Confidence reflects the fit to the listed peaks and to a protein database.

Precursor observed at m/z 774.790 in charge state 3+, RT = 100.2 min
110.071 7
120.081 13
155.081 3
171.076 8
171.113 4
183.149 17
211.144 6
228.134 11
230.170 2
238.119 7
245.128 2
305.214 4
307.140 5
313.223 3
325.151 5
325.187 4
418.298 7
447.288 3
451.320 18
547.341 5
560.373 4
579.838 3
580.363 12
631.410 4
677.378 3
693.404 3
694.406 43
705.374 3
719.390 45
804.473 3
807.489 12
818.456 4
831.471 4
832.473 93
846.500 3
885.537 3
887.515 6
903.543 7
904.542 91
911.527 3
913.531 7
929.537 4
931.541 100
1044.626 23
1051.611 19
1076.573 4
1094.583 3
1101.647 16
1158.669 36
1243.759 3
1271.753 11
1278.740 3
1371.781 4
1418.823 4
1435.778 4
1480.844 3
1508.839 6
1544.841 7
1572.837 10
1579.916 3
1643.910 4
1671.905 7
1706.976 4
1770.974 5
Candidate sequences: {"[+304.2071]-IEGDLVLGGLFPINEK[+304.2071]": 0.99}
PTMs: a TMTpro tag on the N-terminus and a TMTpro tag on K16
Monoisotopic mass: 2321.3492 Da
Cleavages seen: 14 of 15
Measured neutral mass: 2321.348 Da
Residues whose order the peaks leave open: G3-D4
Peak labels:
120.081,imm(F)
171.113,int. LG
183.149,int. PI-CO
211.144,int. PI
228.134,int. IN
245.128,int. FP
305.214,whole tag
325.187,int. PIN
418.298,b1
451.320,y1
547.341,b2
580.363,y2
677.378,y3-NH3
694.406,y3
719.390,b4
804.473,a5
807.489,y4
832.473,b5
887.515,y5-NH3
903.543,a6
904.542,y5
913.531,b6-H2O
931.541,b6
1044.626,b7
1051.611,y6
1101.647,b8
1158.669,b9
1243.759,a10
1271.753,b10
1278.740,y9
1418.823,b11

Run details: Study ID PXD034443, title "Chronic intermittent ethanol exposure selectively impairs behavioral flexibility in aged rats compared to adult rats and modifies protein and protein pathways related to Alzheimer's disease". Species sampled: Rattus norvegicus. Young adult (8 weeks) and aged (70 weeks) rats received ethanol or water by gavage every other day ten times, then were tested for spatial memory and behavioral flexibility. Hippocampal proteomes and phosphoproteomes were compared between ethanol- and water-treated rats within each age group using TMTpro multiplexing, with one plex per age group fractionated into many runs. Proteolysis was carried out with trypsin. Mass spectrometer used: Q Exactive HF.